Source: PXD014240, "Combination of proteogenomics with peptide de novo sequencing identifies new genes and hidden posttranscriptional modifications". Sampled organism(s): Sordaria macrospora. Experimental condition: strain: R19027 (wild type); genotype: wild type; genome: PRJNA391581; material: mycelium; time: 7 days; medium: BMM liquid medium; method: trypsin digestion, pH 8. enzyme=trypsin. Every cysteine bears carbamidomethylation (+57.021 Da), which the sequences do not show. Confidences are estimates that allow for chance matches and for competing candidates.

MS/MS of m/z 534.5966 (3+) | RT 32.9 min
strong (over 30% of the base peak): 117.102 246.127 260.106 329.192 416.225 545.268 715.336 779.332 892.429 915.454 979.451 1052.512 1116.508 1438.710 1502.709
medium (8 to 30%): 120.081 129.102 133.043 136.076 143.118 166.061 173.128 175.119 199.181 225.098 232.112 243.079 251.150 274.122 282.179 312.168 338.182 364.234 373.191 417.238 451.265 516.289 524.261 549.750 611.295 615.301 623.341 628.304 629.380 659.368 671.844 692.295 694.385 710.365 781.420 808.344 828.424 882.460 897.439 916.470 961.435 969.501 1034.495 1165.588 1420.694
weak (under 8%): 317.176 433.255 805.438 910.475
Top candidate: VCIIHSLSM(ox)ESPGR
Assignment confidence: 0.99
Modifications: oxidation on M9 | Chemical formula: C66H112N20O22S2 | Calculated monoisotopic mass: 1600.7701 Da | Precursor mass error: -1.4 ppm | Matched intensity: 73% | Cleavages seen: 12 of 13 | Source protein: Rho GDP-dissociation inhibitor (SMACR_04679, A0A8S8ZS16) | Observed mass: 1600.768 Da
Fragment annotation: 133.04 is immonium C(cam), 175.12 is y1, 225.10 is internal HS, 232.11 is a2, 246.13 is internal CI-CO, 251.15 is internal IH, 260.11 is b2, 274.12 is internal CI, 312.17 is b5++, 329.19 is y3, 338.18 is internal IHS, 364.23 is internal IIH, 373.19 is b3, 416.23 is y4, 451.27 is internal IIHS, 524.26 is internal CIIH, 545.27 is y5, 549.75 is y10-H2O++, 615.30 is y11++, 628.30 is y6-CH4SO, 671.84 is y12++, 710.37 is b6, 715.34 is y7-CH4SO, 779.33 is y7, 805.44 is b7-H2O, 828.42 is y8-CH4SO, 910.48 is b8, 915.45 is y9-CH4SO, 961.44 is y9-H2O, 979.45 is y9, 1052.51 is y10-CH4SO, 1116.51 is y10, 1165.59 is y11-CH4SO, 1438.71 is y13-CH4SO, 1502.71 is y13